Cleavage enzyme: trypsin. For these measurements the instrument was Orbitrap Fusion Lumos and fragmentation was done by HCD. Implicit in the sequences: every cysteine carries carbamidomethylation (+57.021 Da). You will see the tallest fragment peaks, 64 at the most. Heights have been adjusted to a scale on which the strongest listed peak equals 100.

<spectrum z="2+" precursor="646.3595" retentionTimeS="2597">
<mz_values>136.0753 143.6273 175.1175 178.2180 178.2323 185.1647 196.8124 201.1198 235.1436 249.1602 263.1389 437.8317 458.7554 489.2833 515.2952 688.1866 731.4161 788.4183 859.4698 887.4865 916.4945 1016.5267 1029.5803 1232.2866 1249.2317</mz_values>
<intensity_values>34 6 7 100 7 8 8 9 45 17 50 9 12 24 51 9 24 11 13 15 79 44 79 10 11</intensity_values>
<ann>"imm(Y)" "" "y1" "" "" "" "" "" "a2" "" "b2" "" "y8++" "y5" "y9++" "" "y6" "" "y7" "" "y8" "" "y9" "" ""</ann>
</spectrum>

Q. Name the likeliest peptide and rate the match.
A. YVIGQK[GG]GSGIR
Conf.: almost certain, 99%
Close rivals: n/a